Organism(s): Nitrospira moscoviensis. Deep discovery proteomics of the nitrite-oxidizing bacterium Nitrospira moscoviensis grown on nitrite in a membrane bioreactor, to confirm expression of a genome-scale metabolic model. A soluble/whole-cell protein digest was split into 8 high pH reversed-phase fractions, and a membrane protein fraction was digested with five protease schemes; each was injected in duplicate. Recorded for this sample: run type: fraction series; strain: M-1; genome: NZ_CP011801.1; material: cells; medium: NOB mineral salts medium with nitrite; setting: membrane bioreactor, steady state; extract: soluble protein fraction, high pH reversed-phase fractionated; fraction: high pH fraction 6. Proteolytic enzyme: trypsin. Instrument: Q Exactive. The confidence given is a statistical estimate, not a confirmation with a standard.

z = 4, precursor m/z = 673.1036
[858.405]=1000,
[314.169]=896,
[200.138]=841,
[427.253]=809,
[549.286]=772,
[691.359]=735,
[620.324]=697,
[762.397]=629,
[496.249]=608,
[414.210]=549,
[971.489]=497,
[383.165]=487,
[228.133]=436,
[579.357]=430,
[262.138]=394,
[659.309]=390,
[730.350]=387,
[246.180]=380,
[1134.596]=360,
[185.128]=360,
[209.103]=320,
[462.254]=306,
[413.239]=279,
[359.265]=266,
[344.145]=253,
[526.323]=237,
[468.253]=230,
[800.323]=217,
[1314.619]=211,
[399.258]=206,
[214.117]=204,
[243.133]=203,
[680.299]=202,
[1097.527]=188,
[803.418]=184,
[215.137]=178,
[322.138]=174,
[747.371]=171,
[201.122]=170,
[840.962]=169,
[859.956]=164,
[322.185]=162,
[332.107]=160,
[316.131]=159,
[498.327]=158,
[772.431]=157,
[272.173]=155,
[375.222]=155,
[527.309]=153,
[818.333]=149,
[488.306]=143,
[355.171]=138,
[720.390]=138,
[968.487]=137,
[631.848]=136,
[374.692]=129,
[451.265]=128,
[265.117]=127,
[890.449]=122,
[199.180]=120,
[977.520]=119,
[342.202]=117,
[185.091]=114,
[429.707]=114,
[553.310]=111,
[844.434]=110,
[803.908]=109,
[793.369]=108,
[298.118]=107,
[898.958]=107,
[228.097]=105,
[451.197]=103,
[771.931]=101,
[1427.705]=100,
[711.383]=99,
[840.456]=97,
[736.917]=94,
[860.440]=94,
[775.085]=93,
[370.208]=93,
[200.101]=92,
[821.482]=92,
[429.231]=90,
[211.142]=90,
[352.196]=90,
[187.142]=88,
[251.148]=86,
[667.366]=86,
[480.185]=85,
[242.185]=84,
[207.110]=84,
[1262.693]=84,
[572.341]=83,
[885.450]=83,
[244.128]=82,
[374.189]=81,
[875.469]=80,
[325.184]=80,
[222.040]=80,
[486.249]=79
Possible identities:
1. SSAHIYAQIIDDIKGTTLAAASSLDK - 99%
Formula: C117H193N31O41; Calculated monoisotopic mass: 2688.3970 Da; Mass error: -4.4 ppm; Matched intensity: 46%; Bonds covered: 17 of 25; Source protein: Large ribosomal subunit protein uL18 (rplR, A0A0K2G9N2); Order not fixed by the main ion series: S1-H4, G15-L18, D25-K26
Explained peaks: 214.12 internal AAA, 228.10 b3-H2O, 244.13 y2-H2O, 262.14 y2, 322.19 internal AHI, 342.20 internal IID, 344.15 internal IDD, 355.17 a4, 375.22 y3, 383.17 b4, 414.21 internal HIY, 429.71 b8^2+, 462.25 y4, 468.25 a5, 486.25 b9^2+, 496.25 b5, 549.29 y5, 620.32 y6, 631.85 y13^2+, 659.31 b6, 691.36 y7, 730.35 b7, 762.40 y8, 803.42 y16^2+, 858.41 b8, 859.96 y17^2+, 898.96 b17-H2O^2+, 971.49 b9, 1134.60 y12, 1262.69 y13, 1314.62 b12, 1427.71 b13